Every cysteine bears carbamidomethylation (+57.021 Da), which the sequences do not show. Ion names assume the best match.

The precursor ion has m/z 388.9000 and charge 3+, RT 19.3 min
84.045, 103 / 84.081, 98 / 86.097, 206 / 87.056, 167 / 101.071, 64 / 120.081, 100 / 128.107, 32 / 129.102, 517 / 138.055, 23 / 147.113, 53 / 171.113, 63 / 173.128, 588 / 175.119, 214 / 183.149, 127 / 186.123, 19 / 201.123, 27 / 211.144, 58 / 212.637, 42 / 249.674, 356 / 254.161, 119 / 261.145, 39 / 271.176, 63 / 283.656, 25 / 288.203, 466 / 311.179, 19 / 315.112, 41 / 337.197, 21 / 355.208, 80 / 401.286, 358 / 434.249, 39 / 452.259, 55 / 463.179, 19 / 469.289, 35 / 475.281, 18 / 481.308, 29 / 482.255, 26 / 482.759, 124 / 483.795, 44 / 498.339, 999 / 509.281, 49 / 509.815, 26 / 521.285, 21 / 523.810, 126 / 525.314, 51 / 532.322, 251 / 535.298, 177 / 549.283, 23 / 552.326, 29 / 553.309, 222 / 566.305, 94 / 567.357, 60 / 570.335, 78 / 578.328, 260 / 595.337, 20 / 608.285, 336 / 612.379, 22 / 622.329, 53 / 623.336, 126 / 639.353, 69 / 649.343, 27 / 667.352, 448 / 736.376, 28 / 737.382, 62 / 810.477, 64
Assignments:
y4 498.339
y2 288.203
b6 667.352
y3 401.286
y4^2 249.674
y9^2 532.322
b5 553.309
y1 175.119
imm(L/I) 86.097
b5-H2O 535.298
imm(N) 87.056
internal-PI-CO 183.149
y9-NH3^2 523.810
internal-PR 254.161
internal-PRPTN 566.305
b3 355.208
a6 639.353
y7 810.477
a2 171.113
y2-NH3 271.176
internal-PI 211.144
b4 452.259
a5 525.314
y8^2 483.795
b4-H2O 434.249
y4-NH3 481.308
b6-H2O 649.343
y5 612.379
b3-H2O 337.197
y8-NH3^2 475.281
Proposed peptides:
  TPRPTNPILR - 99%
Chemical formula: C51H89N17O14 | Monoisotopic mass: 1163.6775 Da | Precursor mass error: +0.6 ppm | Intensity explained: 61% | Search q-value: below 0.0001 | Stretches of unproven order: none

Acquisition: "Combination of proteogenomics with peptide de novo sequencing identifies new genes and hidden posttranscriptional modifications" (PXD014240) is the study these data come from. Sample organism: Sordaria macrospora. The sample: strain: R19027 (wild type); genotype: wild type; genome: PRJNA391581; material: mycelium; time: 7 days; medium: BMM liquid medium; method: trypsin digestion, pH 8. The enzyme used for digestion was trypsin.